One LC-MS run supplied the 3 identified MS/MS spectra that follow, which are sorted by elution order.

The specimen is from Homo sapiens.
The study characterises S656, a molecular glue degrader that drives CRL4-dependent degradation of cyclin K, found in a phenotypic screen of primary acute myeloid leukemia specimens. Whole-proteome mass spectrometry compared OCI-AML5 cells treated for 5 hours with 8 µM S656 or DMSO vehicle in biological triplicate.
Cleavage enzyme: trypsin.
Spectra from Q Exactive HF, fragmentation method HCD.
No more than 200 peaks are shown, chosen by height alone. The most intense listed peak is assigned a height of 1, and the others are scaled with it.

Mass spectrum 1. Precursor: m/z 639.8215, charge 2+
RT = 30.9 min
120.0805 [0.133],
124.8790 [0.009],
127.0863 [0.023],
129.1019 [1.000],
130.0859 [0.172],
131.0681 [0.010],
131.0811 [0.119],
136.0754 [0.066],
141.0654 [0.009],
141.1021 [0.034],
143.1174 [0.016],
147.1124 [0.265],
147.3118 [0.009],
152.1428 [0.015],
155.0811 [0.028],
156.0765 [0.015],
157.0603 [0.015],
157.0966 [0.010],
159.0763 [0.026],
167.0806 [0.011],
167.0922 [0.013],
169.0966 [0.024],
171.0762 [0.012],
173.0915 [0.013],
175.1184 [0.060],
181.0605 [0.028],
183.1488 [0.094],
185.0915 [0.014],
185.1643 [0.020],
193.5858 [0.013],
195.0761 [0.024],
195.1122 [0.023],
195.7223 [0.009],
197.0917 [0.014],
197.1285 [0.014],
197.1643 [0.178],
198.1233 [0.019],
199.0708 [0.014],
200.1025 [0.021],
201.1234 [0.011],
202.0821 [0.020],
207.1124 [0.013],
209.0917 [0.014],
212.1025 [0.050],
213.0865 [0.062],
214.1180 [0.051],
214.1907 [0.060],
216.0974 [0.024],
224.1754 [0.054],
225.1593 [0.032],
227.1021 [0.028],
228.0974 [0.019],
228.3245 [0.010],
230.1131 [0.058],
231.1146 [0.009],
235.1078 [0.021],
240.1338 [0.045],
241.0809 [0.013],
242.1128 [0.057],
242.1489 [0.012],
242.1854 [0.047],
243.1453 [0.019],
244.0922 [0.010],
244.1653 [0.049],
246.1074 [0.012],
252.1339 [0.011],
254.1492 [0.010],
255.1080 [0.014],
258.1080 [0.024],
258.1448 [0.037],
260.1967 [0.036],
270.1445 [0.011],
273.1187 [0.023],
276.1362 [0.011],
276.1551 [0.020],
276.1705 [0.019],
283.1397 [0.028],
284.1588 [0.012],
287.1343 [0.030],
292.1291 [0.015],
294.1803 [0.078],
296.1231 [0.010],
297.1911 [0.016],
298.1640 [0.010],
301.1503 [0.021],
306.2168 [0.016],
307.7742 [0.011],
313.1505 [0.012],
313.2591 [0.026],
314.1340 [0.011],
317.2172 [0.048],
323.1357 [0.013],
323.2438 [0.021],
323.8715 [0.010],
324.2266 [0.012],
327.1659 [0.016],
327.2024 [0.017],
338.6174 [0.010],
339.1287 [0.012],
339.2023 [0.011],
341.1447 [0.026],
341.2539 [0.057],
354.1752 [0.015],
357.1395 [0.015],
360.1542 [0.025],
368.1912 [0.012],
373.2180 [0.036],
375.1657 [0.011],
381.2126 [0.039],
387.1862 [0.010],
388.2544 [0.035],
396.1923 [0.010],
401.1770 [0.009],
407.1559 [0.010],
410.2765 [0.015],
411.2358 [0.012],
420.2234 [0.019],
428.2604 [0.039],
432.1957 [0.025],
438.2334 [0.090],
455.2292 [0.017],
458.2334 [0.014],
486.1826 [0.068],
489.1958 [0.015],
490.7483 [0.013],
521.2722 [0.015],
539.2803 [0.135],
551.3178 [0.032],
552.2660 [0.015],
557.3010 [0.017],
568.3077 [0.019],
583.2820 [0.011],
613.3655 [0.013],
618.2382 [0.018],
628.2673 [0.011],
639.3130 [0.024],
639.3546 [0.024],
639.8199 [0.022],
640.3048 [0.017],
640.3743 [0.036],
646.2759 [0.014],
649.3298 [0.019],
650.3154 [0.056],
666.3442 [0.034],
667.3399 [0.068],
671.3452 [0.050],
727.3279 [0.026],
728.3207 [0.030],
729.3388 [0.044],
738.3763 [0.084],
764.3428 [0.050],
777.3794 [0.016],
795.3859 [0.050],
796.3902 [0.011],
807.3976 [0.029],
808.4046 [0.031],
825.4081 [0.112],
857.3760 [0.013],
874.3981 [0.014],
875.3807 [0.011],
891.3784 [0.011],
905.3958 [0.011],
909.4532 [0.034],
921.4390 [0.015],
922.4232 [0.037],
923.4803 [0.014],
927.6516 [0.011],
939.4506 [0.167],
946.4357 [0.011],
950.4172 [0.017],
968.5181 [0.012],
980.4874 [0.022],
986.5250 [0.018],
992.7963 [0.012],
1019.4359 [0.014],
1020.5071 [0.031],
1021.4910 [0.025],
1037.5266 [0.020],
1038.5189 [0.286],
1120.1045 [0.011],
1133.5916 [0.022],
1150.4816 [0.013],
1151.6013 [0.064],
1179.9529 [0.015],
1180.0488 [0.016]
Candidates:
  [Delta:H(2)C(2)]-SQNKEDYAGLK (confidence 0.90)
Modifications: an acetaldehyde adduct on the N-terminus
Monoisotopic mass: 1277.6252 Da
Measured neutral mass: 1277.628 Da
Identified fragments: y1-H2O (129.10); y1-NH3 (130.09); Y immonium (136.08); y1 (147.11); a2 (214.12); b2 (242.11); y2-H2O (242.19); y2 (260.20); y3 (317.22); b3-NH3 (339.13); y4 (388.25); y5 (551.32); precursor++ (639.82); y6 (666.34); b6 (728.32); y7-H2O (777.38); y7 (795.39); y7 M+1 (796.39); b7 (891.38); y8 (923.48); b9 (1019.44); y9 (1037.53)

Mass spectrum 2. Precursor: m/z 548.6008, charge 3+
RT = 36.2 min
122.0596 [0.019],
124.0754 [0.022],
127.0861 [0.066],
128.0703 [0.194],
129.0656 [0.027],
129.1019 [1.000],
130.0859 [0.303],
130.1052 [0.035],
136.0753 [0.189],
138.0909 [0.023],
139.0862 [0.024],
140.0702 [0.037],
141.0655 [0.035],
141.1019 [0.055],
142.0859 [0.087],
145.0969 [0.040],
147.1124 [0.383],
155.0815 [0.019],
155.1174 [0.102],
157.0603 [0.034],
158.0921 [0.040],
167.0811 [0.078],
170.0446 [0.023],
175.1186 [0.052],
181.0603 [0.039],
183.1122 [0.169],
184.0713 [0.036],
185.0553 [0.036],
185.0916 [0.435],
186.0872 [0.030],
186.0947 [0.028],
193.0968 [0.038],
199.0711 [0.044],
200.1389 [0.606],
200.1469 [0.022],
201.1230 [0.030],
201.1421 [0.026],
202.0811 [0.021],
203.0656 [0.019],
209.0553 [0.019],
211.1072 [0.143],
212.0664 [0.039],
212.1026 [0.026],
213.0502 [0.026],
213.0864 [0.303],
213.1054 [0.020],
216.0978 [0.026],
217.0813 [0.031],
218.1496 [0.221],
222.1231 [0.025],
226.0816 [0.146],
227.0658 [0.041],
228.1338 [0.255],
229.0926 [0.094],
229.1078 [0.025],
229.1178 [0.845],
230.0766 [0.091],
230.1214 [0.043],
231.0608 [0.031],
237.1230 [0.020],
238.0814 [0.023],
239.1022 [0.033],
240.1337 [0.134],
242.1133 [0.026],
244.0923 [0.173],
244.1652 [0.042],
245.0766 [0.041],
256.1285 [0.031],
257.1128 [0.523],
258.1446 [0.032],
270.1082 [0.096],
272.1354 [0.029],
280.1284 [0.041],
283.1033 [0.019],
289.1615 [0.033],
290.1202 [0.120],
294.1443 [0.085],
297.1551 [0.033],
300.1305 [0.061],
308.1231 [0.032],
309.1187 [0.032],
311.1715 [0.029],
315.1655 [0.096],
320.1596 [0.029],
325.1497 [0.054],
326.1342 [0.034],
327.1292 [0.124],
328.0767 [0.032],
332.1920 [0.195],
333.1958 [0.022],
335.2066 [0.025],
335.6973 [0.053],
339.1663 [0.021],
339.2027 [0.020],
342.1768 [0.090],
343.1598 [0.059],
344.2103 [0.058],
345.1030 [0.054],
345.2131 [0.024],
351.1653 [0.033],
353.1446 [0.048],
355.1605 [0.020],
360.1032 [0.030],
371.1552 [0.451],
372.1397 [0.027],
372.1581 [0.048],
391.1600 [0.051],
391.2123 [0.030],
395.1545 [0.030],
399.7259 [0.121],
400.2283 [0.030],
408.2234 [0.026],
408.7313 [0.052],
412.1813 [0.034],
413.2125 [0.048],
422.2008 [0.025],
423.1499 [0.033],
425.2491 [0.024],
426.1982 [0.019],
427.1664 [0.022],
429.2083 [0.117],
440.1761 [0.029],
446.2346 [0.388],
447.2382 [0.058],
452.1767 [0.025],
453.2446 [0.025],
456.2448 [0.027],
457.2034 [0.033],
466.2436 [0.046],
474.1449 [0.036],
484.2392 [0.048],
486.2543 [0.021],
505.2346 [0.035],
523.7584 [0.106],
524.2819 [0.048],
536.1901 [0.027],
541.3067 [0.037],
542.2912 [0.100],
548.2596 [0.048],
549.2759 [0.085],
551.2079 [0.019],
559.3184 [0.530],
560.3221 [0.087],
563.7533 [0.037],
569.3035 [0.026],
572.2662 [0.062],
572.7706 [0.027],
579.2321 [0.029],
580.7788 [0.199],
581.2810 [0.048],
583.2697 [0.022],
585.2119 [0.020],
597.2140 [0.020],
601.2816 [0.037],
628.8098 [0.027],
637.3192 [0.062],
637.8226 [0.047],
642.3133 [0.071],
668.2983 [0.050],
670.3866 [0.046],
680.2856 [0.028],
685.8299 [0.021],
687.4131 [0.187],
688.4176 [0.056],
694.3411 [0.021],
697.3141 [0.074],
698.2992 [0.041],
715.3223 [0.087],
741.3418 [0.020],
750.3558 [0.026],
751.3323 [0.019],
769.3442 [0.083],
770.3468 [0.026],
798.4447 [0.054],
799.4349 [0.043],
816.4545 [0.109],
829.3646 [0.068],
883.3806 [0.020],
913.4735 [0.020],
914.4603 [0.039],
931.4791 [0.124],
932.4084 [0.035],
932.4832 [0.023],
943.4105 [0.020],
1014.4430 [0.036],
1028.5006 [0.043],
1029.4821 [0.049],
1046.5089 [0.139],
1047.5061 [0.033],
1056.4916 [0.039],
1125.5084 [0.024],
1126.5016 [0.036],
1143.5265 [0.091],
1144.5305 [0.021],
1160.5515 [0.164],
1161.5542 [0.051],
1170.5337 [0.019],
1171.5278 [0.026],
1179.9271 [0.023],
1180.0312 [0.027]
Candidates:
  [Delta:H(2)C(2)]-TENLNDDEKLNNAK (confidence 0.90)
Modifications: an acetaldehyde adduct on the N-terminus
Monoisotopic mass: 1642.7798 Da
Measured neutral mass: 1642.781 Da
Identified fragments: b1 (128.07); y1-H2O (129.10); y1-NH3 (130.09); y1-H2O M+1 (130.11); y1 (147.11); internal NA-CO (158.09); internal NA (186.09); y2-H2O (200.14); y2-NH3 (201.12); y2-H2O M+1 (201.14); internal ND-CO (202.08); internal DD-CO (203.07); internal EN-CO (216.10); internal DE-CO (217.08); y2 (218.15); internal EN-H2O (226.08); internal DE-H2O (227.07); internal NL (228.13); internal NN (229.09); a2 (229.12); internal ND (230.08); a2 M+1 (230.12); internal DD (231.06); b2-H2O (239.10); internal EK-H2O (240.13); internal EN (244.09); internal DE (245.08); b2 (257.11); internal EK (258.14); internal NNA (300.13); y3-NH3 (315.17); y3 (332.19); y3 M+1 (333.20); y6-NH3++ (335.70); internal NLN (342.18); a3 (343.16); y6++ (344.21); internal NDD (345.10); b3-H2O (353.14); internal DDE (360.10); b3 (371.16); b3 M+1 (372.16); y7-H2O++ (399.73); y7-H2O++ M+1 (400.23); y7++ (408.73); internal LNNA (413.21); y4-NH3 (429.21); y4 (446.23); y4 M+1 (447.24); a4 (456.24); internal NLND (457.20); y8++ (466.24); internal NDDE (474.14); b4 (484.24); internal DEKL (486.25); y9++ (523.76); y5-NH3 (542.29); y5 (559.32); y5 M+1 (560.32); y10-NH3++ (572.27); y10-NH3++ M+1 (572.77); y10++ (580.78); y10++ M+1 (581.28); y11-NH3++ (628.81); y11++ (637.32); y11++ M+1 (637.82); y6-NH3 (670.39); y12-NH3++ (685.83); y6 (687.41); y6 M+1 (688.42); y12++ (694.34); y13-NH3++ (750.36); y7-H2O (798.44); y7-NH3 (799.43); y7 (816.45); y8-H2O (913.47); y8-NH3 (914.46); y8 (931.48); y8 M+1 (932.48); y9-H2O (1028.50); y9-NH3 (1029.48); y9 (1046.51); y9 M+1 (1047.51); y10-NH3 (1143.53); y10-NH3 M+1 (1144.53); y10 (1160.55); y10 M+1 (1161.55)

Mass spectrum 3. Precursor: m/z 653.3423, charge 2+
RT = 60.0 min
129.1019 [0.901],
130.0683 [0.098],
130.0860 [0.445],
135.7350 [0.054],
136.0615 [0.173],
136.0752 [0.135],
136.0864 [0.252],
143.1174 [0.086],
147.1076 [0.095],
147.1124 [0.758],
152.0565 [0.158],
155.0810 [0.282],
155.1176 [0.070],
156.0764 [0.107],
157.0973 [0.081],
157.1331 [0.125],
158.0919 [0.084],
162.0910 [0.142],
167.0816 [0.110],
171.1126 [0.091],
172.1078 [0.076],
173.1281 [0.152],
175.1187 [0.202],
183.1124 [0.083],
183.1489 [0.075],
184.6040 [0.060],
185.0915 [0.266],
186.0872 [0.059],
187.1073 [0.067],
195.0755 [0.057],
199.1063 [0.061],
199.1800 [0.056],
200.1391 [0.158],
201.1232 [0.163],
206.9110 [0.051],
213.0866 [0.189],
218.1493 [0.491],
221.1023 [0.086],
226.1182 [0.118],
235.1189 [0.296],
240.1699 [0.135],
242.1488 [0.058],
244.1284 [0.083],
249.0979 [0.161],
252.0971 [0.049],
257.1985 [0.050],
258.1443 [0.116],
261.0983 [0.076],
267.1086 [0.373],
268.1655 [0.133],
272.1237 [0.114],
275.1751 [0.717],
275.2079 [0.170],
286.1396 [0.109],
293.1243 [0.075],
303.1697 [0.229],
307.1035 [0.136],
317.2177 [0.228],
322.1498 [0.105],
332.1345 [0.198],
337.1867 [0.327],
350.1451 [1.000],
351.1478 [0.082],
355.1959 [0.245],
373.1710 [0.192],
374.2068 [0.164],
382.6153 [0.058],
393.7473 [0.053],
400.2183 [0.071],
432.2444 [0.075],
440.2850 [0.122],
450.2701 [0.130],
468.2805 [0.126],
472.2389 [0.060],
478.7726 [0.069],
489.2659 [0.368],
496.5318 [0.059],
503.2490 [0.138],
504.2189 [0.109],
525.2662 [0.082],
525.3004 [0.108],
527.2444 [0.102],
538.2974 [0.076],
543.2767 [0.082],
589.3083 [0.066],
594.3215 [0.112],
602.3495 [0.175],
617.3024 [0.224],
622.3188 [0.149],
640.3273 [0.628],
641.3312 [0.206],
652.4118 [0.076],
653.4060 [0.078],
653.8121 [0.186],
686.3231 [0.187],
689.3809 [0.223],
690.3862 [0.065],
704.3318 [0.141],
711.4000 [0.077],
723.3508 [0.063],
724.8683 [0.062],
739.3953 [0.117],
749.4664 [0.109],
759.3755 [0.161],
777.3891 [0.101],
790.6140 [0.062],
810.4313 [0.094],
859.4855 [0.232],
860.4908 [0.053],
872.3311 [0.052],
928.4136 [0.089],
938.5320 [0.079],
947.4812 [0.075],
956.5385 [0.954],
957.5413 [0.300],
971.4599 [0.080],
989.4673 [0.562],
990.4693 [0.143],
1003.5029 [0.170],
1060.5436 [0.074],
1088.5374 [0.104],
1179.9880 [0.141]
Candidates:
  [Delta:H(2)C(2)]-GEHPGLSIGDVAK (confidence 0.85)
Modifications: an acetaldehyde adduct on the N-terminus
Monoisotopic mass: 1304.6725 Da
Measured neutral mass: 1304.670 Da
Identified fragments: y1-H2O (129.10); y1-NH3 (130.09); y1 (147.11); a2 (185.09); b2-H2O (195.08); y2-H2O (200.14); y2-NH3 (201.12); b2 (213.09); y2 (218.15); internal GLS (258.14); internal PGL (268.17); internal GDV (272.12); internal IGD (286.14); y3 (317.22); a3 (322.15); b3-H2O (332.13); b3 (350.15); b3 M+1 (351.15); internal PGLS (355.20); internal SIGD (373.17); y4 (432.24); internal PGLSI (468.28); y5-NH3 (472.24); y10++ (478.77); y5 (489.27); b5 (504.22); internal PGLSIG (525.30); y11-H2O++ (538.30); a6 (589.31); y6 (602.35); b6 (617.30); b7-H2O (686.32); y7 (689.38); y7 M+1 (690.39); b7 (704.33); y9 (859.49); y9 M+1 (860.49); y10-H2O (938.53); y10 (956.54); y10 M+1 (957.54); b10-H2O (971.46); b10 (989.47); b10 M+1 (990.47); a11 (1060.54); b11 (1088.54)